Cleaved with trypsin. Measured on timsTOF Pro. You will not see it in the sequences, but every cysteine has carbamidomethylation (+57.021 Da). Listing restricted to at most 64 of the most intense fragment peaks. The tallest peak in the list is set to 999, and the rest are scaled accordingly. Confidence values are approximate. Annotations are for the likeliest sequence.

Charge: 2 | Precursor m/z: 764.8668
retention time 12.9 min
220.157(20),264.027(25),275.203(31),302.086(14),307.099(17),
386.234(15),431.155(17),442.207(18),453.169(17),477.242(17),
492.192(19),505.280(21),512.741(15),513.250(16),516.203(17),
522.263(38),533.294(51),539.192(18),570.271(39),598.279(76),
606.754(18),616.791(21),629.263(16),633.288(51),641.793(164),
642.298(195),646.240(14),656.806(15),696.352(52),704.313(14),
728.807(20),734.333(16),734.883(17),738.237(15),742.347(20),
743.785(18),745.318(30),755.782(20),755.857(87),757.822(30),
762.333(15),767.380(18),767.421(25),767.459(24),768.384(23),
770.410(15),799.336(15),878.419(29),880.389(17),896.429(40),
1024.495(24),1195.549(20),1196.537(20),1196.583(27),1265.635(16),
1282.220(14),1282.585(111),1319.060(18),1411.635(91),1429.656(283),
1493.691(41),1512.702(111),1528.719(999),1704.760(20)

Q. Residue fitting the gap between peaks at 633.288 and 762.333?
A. Delta = 129.045; match: glutamate (E) (residue mass 129.043).

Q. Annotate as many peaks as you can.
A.
y_2+: 275.203
y_4+: 533.294
y_5+: 696.352
y_6+: 767.380
y_7+: 896.429
y_8+: 1024.495
y_8++: 512.741
y_10+: 1195.549
y_10++: 598.279
y_11+: 1282.585
y_11++: 641.793
y_12+: 1429.656
b_6+: 633.288
b_7+: 762.333
y_3-H2O+: 386.234
y_7-H2O+: 878.419
y_12-H2O+: 1411.635
b_7-NH3+: 745.318
p-H2O++: 755.857
p+: 1528.719
y_11++ iso1: 642.298

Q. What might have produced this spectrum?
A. VFSGNQEAYEEKK (99%)

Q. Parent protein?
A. ferroxidase (A0A8C9YLB9, Sander lucioperca), residues 1639 to 1651 (shared; other genes: 5).

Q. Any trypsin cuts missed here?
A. The number of missed sites is 1: after K12.

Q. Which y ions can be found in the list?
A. y2, y4, y5, y6, y7, y8, y10, y11 and y12.

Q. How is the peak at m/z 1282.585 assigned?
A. Ion y_11+ is the peak at m/z 1282.585: the last 11 residues (SGNQEAYEEKK), charge 1+.